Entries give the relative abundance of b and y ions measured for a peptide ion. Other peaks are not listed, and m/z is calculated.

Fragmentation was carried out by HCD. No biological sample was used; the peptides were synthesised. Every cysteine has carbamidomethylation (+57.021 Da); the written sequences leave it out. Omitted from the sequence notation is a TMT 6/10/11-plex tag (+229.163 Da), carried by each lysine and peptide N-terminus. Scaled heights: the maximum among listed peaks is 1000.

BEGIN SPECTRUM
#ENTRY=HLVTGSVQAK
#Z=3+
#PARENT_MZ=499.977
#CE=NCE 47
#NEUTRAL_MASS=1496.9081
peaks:
184.118: 30 = b1 2+
224.160: 20 = y2 2+
240.660: 70 = b2 2+
290.194: 50 = b3 2+
340.718: 30 = b4 2+
367.229: 1000 = b1
369.229: 70 = b5 2+
376.276: 490 = y1
447.313: 510 = y2
480.313: 770 = b2
575.371: 210 = y3
579.382: 270 = b3
674.440: 20 = y4
680.429: 60 = b4
737.451: 90 = b5
824.483: 50 = b6
END SPECTRUM

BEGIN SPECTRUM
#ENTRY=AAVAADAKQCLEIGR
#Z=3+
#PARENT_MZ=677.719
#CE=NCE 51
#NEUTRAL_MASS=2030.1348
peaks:
175.119: 450 = y1
232.140: 160 = y2
301.207: 820 = b1
345.224: 360 = y3
372.244: 1000 = b2
471.313: 770 = b3
474.267: 90 = y4
542.350: 560 = b4
578.858: 190 = b8 2+
587.351: 160 = y5
613.387: 210 = b5
642.887: 50 = b9 2+
728.414: 630 = b6
747.382: 110 = y6
799.451: 150 = b7
830.456: 30 = y13 2+
875.440: 110 = y7
1303.735: 30 = y9
END SPECTRUM

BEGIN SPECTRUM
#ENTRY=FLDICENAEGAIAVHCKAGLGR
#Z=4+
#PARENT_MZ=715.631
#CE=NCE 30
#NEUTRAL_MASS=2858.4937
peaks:
175.119: 10 = y1
232.140: 10 = y2
376.548: 20 = y8 3+
377.239: 20 = b1
402.246: 20 = y4
409.571: 10 = y9 3+
415.774: 10 = y6 2+
433.250: 20 = y10 3+
470.945: 50 = y11 3+
490.323: 40 = b2
494.624: 20 = y12 3+
495.789: 50 = y7 2+
513.631: 60 = y13 3+
556.645: 50 = y14 3+
564.319: 140 = y8 2+
580.324: 50 = y15 3+
605.350: 380 = b3
613.853: 140 = y9 2+
618.339: 40 = y16 3+
649.372: 340 = y10 2+
661.353: 20 = y17 3+
705.914: 300 = y11 2+
714.696: 20 = y18 3+
718.434: 600 = b4
741.432: 170 = y12 2+
769.943: 1000 = y13 2+
834.464: 690 = y14 2+
869.983: 330 = y15 2+
878.464: 320 = b5
927.004: 250 = y16 2+
990.572: 10 = y7
991.526: 120 = y17 2+
1007.507: 200 = b6
1071.541: 30 = y18 2+
1121.550: 90 = b7
1127.630: 30 = y8
1192.587: 40 = b8
1226.699: 10 = y9
1297.736: 10 = y10
1321.630: 10 = b9
1449.688: 20 = b11
END SPECTRUM

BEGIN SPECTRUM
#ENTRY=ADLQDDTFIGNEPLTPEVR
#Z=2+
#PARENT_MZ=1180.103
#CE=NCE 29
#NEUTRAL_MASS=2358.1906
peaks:
175.119: 260 = y1
274.187: 410 = y2
301.207: 230 = b1
403.230: 10 = y3
416.234: 870 = b2
500.283: 550 = y4
529.318: 250 = b3
601.330: 160 = y5
657.377: 270 = b4
714.414: 20 = y6
772.404: 710 = b5
811.467: 1000 = y7
887.431: 850 = b6
940.510: 130 = y8
988.478: 220 = b7
1054.553: 90 = y9
1111.574: 590 = y10
1135.547: 390 = b8
1224.658: 230 = y11
1248.631: 470 = b9
1305.652: 110 = b10
1371.727: 170 = y12
1419.695: 170 = b11
1472.774: 590 = y13
1548.738: 510 = b12
1587.801: 420 = y14
1645.791: 10 = b13
1702.828: 190 = y15
1758.875: 90 = b14
1830.887: 120 = y16
1859.922: 140 = b15
1943.971: 230 = y17
END SPECTRUM

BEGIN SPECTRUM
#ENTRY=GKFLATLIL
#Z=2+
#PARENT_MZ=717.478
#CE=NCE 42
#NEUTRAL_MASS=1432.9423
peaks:
245.186: 50 = y2
287.192: 10 = b1
452.805: 420 = b4 2+
488.323: 730 = b5 2+
538.847: 1000 = b6 2+
595.389: 190 = b7 2+
644.450: 40 = b2
651.931: 20 = b8 2+
790.507: 20 = y7
791.518: 60 = b3
904.602: 70 = b4
975.639: 90 = b5
1076.687: 70 = b6
1189.771: 20 = b7
END SPECTRUM

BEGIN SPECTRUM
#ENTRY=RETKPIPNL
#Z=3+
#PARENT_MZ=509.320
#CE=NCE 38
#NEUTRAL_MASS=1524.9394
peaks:
132.102: 170 = y1
193.639: 40 = b1 2+
246.145: 220 = y2
258.161: 40 = b2 2+
308.684: 40 = b3 2+
343.198: 700 = y3
456.282: 270 = y4
487.313: 520 = b4 2+
515.314: 90 = b2
535.840: 270 = b5 2+
592.382: 1000 = b6 2+
697.930: 350 = b8 2+
END SPECTRUM

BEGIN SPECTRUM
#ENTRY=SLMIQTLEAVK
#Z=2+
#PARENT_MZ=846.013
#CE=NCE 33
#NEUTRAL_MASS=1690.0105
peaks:
317.202: 382 = b1
376.276: 853 = y1
430.286: 529 = b2
475.344: 382 = y2
546.381: 559 = y3
561.327: 1000 = b3
674.411: 735 = b4
675.424: 441 = y4
788.508: 250 = y5
802.469: 471 = b5
889.556: 397 = y6
903.517: 338 = b6
1016.601: 279 = b7
1017.614: 632 = y7
1130.698: 397 = y8
1145.644: 500 = b8
1216.681: 353 = b9
1261.739: 294 = y9
1315.749: 265 = b10
1374.823: 59 = y10
END SPECTRUM

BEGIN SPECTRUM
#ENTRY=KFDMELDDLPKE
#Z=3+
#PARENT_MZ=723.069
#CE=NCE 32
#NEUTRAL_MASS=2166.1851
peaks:
301.689: 125 = y3 2+
425.265: 708 = b3 2+
490.786: 42 = b4 2+
505.318: 42 = y2
555.307: 375 = b5 2+
602.371: 708 = y3
611.849: 167 = b6 2+
669.362: 333 = b7 2+
715.455: 250 = y4
726.876: 1000 = b8 2+
783.418: 208 = b9 2+
830.482: 125 = y5
945.509: 83 = y6
1058.593: 42 = y7
END SPECTRUM

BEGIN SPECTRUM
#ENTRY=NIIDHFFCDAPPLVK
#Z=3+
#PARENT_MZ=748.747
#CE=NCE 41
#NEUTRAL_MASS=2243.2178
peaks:
343.244: 150 = y4 2+
344.213: 250 = b1
376.276: 590 = y1
391.771: 200 = y5 2+
411.737: 1000 = b5 2+
457.297: 390 = b2
475.344: 570 = y2
485.271: 230 = b6 2+
558.806: 70 = b7 2+
570.381: 250 = b3
588.428: 290 = y3
638.821: 20 = b8 2+
696.334: 120 = b9 2+
731.853: 10 = b10 2+
782.534: 440 = y5
822.467: 330 = b5
853.571: 60 = y6
968.598: 20 = y7
969.536: 50 = b6
1116.604: 20 = b7
1128.628: 10 = y8
1391.661: 30 = b9
END SPECTRUM

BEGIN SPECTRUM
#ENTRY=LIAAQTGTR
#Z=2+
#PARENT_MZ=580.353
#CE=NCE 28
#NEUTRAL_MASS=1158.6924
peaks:
175.119: 430 = y1
276.167: 40 = y2
333.188: 70 = y3
343.254: 1000 = b1
434.236: 60 = y4
456.338: 490 = b2
527.375: 270 = b3
562.294: 30 = y5
598.413: 210 = b4
633.331: 170 = y6
704.369: 410 = y7
726.471: 290 = b5
817.453: 600 = y8
827.519: 140 = b6
985.588: 130 = b8
END SPECTRUM

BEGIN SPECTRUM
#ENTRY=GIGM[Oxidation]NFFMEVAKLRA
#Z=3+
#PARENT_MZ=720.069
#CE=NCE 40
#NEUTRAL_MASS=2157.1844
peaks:
287.192: 639 = b1
359.240: 194 = y3
400.276: 611 = b2
443.805: 556 = y6 2+
457.297: 1000 = b3
508.327: 361 = y7 2+
573.847: 222 = y8 2+
604.333: 472 = b4
647.381: 361 = y9 2+
716.498: 361 = y4
718.376: 611 = b5
720.915: 194 = y10 2+
777.937: 361 = y11 2+
787.535: 583 = y5
865.444: 250 = b6
886.604: 694 = y6
1015.646: 694 = y7
1146.687: 861 = y8
1293.755: 444 = y9
1440.823: 139 = y10
END SPECTRUM

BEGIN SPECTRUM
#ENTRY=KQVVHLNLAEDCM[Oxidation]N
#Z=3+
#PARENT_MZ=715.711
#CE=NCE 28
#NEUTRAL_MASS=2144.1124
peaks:
133.061: 210 = y1
280.096: 720 = y2
294.218: 20 = b1 2+
358.247: 20 = b2 2+
407.781: 80 = b3 2+
440.127: 350 = y3
457.315: 160 = b4 2+
525.845: 460 = b5 2+
555.154: 130 = y4
582.387: 420 = b6 2+
587.428: 20 = b1
639.408: 740 = b7 2+
684.196: 60 = y5
695.950: 840 = b8 2+
731.469: 970 = b9 2+
755.233: 50 = y6
795.990: 730 = b10 2+
814.555: 20 = b3
853.504: 1000 = b11 2+
868.318: 20 = y7
913.624: 60 = b4
933.519: 350 = b12 2+
1007.037: 70 = b13 2+
1050.682: 20 = b5
END SPECTRUM

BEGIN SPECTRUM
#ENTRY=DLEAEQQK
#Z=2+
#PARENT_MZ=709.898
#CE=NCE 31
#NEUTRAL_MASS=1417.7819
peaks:
345.197: 430 = b1
376.276: 670 = y1
458.281: 310 = b2
504.334: 410 = y2
587.324: 1000 = b3
632.393: 720 = y3
761.435: 300 = y4
787.404: 430 = b5
832.473: 760 = y5
915.462: 270 = b6
961.515: 300 = y6
1043.521: 290 = b7
1074.599: 430 = y7
END SPECTRUM

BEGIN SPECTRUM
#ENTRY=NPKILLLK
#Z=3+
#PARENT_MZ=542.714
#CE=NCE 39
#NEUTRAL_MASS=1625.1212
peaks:
344.213: 580 = b1
376.276: 370 = y1
399.766: 250 = b3 2+
441.266: 20 = b2
456.308: 390 = b4 2+
489.360: 330 = y2
512.850: 540 = b5 2+
569.392: 400 = b6 2+
593.439: 40 = y6 2+
602.444: 290 = y3
625.934: 160 = b7 2+
641.965: 1000 = y7 2+
715.528: 230 = y4
828.612: 80 = y5
1024.692: 20 = b5
END SPECTRUM